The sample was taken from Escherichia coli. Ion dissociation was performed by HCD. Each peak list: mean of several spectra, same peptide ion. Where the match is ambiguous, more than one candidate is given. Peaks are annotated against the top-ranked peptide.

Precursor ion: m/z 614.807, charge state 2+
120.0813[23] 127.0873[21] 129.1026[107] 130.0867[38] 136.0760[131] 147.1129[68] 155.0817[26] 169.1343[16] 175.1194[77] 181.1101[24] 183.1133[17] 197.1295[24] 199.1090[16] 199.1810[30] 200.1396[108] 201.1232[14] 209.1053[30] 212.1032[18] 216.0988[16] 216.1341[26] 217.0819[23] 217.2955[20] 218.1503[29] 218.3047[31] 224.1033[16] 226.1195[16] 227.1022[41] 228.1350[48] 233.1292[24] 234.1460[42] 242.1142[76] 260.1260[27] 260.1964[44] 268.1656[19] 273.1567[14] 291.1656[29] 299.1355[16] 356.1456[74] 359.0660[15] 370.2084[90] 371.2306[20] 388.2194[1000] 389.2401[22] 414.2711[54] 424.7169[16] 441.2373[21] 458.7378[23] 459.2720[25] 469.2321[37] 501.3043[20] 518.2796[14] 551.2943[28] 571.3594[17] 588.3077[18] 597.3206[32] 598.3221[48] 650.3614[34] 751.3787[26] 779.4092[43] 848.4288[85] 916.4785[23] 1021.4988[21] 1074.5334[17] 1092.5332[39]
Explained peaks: 175.12 y1, 551.29 y5, 650.36 y6, 779.41 y7, 458.74 y8++, 1074.53 y10, 155.08 b2, 242.11 b3, 224.10 b3-H2O, 127.09 a2, 136.08 Y immonium
Shortlist:
  GPSAHEVGVGYR | 99%
Molecular formula: C53H81N17O17
Bond coverage: 7 of 11
Protein: Fe(3+) dicitrate transport protein FecA (fecA, P13036)
Residues: 431-442
Protein's organism: Escherichia coli
Order not shown by the fragments: G1-P2, G8-Y11